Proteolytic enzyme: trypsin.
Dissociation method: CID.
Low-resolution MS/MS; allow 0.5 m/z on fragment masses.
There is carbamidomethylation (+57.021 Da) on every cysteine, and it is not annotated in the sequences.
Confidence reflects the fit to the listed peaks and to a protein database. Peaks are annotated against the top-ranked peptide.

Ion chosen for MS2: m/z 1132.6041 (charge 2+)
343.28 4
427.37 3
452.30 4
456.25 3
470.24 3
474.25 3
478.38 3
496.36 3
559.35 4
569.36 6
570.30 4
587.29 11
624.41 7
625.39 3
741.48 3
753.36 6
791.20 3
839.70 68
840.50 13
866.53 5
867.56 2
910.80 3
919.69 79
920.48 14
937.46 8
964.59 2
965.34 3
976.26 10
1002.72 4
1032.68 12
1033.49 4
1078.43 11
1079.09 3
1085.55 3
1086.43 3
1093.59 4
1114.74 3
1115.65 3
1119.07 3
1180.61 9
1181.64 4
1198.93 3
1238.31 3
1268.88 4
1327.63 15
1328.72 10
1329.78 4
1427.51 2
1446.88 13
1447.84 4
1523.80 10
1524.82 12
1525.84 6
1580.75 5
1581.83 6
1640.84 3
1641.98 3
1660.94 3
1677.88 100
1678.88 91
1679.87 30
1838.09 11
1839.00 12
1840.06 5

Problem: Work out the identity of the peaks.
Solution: 452.30 = y4, 624.41 = y6 +TA, 753.36 = y7 +E, 866.53 = y8 +L, 1093.59 = y10 +NL, 1180.61 = y11 +S, 1327.63 = y12 +F, 1523.80 = y14 +PV, 1580.75 = y15 +G, 1677.88 = y16 +P, 839.70 = y16²⁺, 1838.09 = y17 +C, 919.69 = y17²⁺, 976.26 = y18²⁺ +L, 1032.68 = y19²⁺ +L, 427.37 = b4, 587.29 = b5 +C, 741.48 = b7 +PG, 937.46 = b9 +PV, 1640.84 = b15, 1660.94 = y16-NH3, 569.36 = b5-H2O, 559.35 = a5, 625.39 = y6+i, 867.56 = y8+i, 1181.64 = y11+i, 1328.72 = y12+i, 1581.83 = y15+i, 1641.98 = b15+i, 1678.88 = y16+i, 1839.00 = y17+i

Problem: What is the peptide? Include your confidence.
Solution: VTLLCPGPVFSNLLETAFTGK
Confidence in the match: 0.99
Could also be: -

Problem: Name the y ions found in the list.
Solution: y4, y6, y7, y8, y10, y11, y12, y14, y15, y16, y17, y18 and y19.

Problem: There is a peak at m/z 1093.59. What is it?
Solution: mz=1093.59; ion=y10; description=the last 10 residues (NLLETAFTGK), charge 1+

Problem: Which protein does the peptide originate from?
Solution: Dehydrogenase/reductase SDR family member 7 (A0A8W8HVK5), residues 225 to 245; it is shared, with other genes numbering 5.

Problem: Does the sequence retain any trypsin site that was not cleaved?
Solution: Missed sites: 0.